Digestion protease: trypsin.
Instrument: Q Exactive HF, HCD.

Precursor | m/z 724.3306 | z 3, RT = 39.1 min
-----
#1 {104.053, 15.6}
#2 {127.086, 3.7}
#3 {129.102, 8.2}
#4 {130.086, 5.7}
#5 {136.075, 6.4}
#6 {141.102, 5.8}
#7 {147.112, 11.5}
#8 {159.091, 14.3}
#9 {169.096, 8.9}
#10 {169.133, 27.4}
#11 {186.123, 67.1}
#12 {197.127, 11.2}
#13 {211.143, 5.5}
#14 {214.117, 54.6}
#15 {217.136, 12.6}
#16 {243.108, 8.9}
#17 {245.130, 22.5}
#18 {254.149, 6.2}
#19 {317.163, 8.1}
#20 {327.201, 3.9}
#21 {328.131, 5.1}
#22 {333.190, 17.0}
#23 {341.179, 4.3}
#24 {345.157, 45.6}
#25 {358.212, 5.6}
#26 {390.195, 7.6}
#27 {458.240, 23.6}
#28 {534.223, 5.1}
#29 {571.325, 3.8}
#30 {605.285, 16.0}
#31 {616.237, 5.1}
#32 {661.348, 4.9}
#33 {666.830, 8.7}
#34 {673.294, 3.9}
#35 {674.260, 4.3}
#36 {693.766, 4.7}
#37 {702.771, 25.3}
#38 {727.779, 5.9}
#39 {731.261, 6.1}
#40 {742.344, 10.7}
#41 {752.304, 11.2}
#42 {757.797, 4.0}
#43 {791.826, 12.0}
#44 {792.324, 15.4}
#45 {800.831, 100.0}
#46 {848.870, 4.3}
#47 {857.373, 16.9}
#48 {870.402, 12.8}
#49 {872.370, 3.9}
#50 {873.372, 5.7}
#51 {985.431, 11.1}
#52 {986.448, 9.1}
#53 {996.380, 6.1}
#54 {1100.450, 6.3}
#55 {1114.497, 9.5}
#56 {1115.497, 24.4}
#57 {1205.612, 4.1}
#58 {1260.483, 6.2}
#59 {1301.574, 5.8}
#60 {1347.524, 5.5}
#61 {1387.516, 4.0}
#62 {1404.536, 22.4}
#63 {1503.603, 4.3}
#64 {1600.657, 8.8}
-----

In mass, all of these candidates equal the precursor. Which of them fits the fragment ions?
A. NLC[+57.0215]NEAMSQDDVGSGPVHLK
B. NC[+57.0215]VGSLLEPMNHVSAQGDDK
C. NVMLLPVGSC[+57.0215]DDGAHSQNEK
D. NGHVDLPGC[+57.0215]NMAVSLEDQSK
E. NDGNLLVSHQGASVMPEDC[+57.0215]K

The answer is C, NVMLLPVGSC[+57.0215]DDGAHSQNEK. Ion matches (b and y): 1 for A, 1 for B, 22 for C, 1 for D and 1 for E.

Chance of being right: 0.99
Ion assignments: y(1) (147.112), y(3) (390.195), y(5) (605.285), y(6) (742.344), y(8) (870.402), y(9) (985.431), y(10) (1100.450), y(11) (1260.483), y(12) (1347.524), y(12)^2 (674.260), y(13) (1404.536), y(13)^2 (702.771), y(14) (1503.603), y(14)^2 (752.304), y(15) (1600.657), y(15)^2 (800.831), y(16)^2 (857.373), b(2) (214.117), b(3) (345.157), b(4) (458.240), b(5) (571.325), b(12) (1301.574), y(1)-18 (129.102), y(1)-17 (130.086), y(13)-17 (1387.516), y(13)-18^2 (693.766), y(15)-18^2 (791.826), y(15)-17^2 (792.324), b(3)-17 (328.131), a(2) (186.123), a(3) (317.163), internal-PV-28 (169.133), internal-PV (197.127), internal-LP (211.143), internal-ML-28 (217.136), internal-QN (243.108), internal-ML (245.130), internal-PVG (254.149), internal-PVGS (341.179), internal-MLL (358.212), internal-PVGSC[+57.0215]D (616.237), M immonium (104.053)